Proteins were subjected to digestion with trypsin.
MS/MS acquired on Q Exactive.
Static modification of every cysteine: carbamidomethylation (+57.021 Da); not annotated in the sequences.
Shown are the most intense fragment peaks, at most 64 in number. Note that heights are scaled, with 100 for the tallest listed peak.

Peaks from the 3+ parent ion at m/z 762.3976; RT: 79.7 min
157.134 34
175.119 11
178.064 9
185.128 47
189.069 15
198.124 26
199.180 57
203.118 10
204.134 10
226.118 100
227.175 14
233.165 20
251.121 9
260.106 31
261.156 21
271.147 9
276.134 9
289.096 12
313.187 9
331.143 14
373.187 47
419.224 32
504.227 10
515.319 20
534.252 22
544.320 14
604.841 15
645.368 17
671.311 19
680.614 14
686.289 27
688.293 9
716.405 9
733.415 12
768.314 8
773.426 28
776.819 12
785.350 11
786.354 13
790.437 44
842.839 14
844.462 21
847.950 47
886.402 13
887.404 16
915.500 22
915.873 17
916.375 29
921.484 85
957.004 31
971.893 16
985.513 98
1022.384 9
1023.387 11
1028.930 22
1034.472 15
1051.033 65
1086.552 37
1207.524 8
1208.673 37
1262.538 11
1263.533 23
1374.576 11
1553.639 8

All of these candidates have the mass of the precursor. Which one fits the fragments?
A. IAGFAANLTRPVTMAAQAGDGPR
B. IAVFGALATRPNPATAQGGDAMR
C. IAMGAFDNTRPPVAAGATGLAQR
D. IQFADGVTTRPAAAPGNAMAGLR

C, that is, IAMGAFDNTRPPVAAGATGLAQR. Matching the b and y ions to the spectrum gives 6 for A, 4 for B, 19 for C and 2 for D.

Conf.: near certain
Explained peaks: y1 (175.119); y5 (544.320); y6 (645.368); y7 (716.405); y8 (773.426); y9 (844.462); y10 (915.500); y13 (1208.673); y13^2 (604.841); y15^2 (733.415); y16^2 (790.437); y17^2 (847.950); y18^2 (921.484); y19^2 (957.004); y20^2 (985.513); y21^2 (1051.033); y22^2 (1086.552); b2 (185.128); b4 (373.187); a2 (157.134); internal MG (189.069); internal AMG (260.106); internal GAF (276.134); internal LAQ (313.187); internal AMGA (331.143)